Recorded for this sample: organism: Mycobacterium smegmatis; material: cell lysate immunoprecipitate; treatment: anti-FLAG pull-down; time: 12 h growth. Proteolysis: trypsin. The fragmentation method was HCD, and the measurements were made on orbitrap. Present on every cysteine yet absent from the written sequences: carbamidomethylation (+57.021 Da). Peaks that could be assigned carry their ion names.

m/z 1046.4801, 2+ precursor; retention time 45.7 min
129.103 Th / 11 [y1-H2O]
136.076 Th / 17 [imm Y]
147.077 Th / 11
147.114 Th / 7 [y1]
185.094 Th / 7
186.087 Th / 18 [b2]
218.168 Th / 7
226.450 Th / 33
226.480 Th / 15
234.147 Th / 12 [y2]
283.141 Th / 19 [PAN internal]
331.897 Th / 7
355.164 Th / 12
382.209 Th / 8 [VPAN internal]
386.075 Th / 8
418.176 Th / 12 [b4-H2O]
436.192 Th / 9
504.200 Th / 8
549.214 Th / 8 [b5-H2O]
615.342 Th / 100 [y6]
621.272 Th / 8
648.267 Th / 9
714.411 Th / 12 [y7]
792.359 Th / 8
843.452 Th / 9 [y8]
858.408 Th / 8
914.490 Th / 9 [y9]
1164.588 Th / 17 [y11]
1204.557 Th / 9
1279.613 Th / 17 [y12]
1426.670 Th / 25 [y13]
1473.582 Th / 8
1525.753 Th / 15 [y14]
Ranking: {"ANYSMVFDSYAEVPANVSK": "strong, 90%"}
Modified residues: none | Formula: C93H138N22O31S | Theoretical neutral mass: 2090.9619 Da | Matched intensity: 65% | Cleavages seen: 11 of 18 | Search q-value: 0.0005 | Stretches of unproven order: A1-N2, Y3-M5, S9-Y10, P14-V17